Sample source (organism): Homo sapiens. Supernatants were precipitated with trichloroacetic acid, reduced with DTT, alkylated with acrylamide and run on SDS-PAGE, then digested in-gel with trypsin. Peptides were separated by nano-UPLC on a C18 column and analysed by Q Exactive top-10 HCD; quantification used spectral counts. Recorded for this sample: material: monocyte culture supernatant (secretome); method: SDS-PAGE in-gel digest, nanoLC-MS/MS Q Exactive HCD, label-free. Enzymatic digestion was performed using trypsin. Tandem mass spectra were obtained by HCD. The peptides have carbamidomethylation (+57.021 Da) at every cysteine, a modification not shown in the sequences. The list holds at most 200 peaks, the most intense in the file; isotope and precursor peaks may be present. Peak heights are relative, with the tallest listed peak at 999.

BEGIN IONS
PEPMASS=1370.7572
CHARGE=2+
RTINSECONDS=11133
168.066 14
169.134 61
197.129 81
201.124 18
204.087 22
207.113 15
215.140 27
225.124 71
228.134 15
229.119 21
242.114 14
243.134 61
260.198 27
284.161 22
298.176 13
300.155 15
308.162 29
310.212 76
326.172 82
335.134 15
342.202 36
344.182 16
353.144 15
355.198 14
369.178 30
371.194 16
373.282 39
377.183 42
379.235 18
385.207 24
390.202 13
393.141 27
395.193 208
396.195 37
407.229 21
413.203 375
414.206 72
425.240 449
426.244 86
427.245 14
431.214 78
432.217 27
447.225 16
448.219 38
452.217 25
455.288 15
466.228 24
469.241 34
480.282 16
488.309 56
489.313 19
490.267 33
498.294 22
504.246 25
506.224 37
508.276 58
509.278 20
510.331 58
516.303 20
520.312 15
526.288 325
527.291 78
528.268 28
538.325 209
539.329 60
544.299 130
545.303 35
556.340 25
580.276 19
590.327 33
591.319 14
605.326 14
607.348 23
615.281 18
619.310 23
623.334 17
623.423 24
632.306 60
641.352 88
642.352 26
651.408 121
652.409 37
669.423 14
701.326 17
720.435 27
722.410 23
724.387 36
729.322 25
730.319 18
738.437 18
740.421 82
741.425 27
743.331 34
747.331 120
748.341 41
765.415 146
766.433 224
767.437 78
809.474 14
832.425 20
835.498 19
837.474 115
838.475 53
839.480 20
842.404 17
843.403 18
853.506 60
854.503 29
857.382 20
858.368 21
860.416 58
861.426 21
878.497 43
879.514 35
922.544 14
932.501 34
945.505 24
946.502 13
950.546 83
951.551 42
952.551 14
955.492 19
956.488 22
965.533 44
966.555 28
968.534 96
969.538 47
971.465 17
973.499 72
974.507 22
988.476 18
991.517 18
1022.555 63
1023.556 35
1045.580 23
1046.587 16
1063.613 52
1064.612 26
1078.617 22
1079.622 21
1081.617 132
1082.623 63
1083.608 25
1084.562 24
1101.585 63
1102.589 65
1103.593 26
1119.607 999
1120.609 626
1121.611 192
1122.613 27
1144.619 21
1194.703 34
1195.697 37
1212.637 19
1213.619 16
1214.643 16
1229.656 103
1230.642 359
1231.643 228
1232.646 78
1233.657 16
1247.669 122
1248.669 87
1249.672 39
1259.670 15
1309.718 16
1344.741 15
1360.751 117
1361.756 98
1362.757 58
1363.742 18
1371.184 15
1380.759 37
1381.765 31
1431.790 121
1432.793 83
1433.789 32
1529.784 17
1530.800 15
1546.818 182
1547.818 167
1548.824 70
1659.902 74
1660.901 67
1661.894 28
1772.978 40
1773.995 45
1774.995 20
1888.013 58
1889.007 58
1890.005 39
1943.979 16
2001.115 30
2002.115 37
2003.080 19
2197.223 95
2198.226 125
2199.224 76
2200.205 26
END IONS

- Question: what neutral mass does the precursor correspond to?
  Result 2739.500 Da; calc: (m/z − 1.00728) × 2.

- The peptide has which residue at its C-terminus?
  Lysine, i.e. K.

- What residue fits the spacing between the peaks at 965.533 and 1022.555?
  A gap of 57.022 fits glycine (G), residue mass 57.021.

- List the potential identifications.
  [Acetyl]-ISTSLPVLDLIDAIQPGSINYDLLK
Estimated probability: 99%

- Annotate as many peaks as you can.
  169.13 = PV-CO internal, 197.13 = PV internal, 201.12 = SL internal, 215.14 = a2, 225.12 = b2-H2O, 228.13 = IN internal, 229.12 = LD internal, 242.11 = PGS internal, 243.13 = b2, 260.20 = y2, 298.18 = SLP internal, 300.16 = IDA internal, 310.21 = LPV internal, 326.17 = b3-H2O, 342.20 = LDL internal, 344.18 = b3, 355.20 = PGSI internal, 373.28 = y3, 393.14 = NYD internal, 413.20 = b4-H2O, 414.21 = b4-H2O+i, 425.24 = PVLD internal, 426.24 = PVLD internal+i, 427.25 = PVLD internal+2i, 431.21 = b4, 432.22 = b4+i, 455.29 = LDLI internal, 469.24 = PGSIN internal, 488.31 = y4, 489.31 = y4+i, 506.22 = INYD internal, 516.30 = a5, 526.29 = b5-H2O, 527.29 = b5-H2O+i, 538.33 = PVLDL internal, 539.33 = PVLDL internal+i, 544.30 = b5, 545.30 = b5+i, 632.31 = PGSINY internal, 641.35 = b6, 642.35 = b6+i, 651.41 = PVLDLI internal, 652.41 = PVLDLI internal+i, 722.41 = b7-H2O, 740.42 = b7, 741.43 = b7+i, 765.42 = y6, 835.50 = b8-H2O, 853.51 = b8, 854.50 = b8+i, 878.50 = y7, 965.53 = y8, 968.53 = b9, 969.54 = b9+i, 1022.56 = y9, 1023.56 = y9+i, 1063.61 = b10-H2O, 1064.61 = b10-H2O+i, 1081.62 = b10, 1082.62 = b10+i, 1102.59 = y10-NH3, 1103.59 = y10-NH3+i, 1119.61 = y10, 1120.61 = y10+i, 1121.61 = y10+2i, 1122.61 = y10+3i, 1194.70 = b11, 1195.70 = b11+i, 1229.66 = y11-H2O, 1230.64 = y11-NH3, 1231.64 = y11-NH3+i, 1232.65 = y11-NH3+2i, 1233.66 = y11-NH3+3i, 1247.67 = y11, 1248.67 = y11+i, 1249.67 = y11+2i, 1309.72 = b12, 1360.75 = y12, 1361.76 = y12+i, 1362.76 = y12+2i, 1380.76 = b13, 1381.77 = b13+i, 1431.79 = y13, 1432.79 = y13+i, 1433.79 = y13+2i, 1529.78 = y14-NH3, 1530.80 = y14-NH3+i, 1546.82 = y14, 1547.82 = y14+i, 1548.82 = y14+2i, 1659.90 = y15, 1660.90 = y15+i, 1661.89 = y15+2i, 1772.98 = y16, 1774.00 = y16+i, 1775.00 = y16+2i, 1888.01 = y17, 1889.01 = y17+i, 1890.01 = y17+2i, 2197.22 = y20, 2198.23 = y20+i, 2199.22 = y20+2i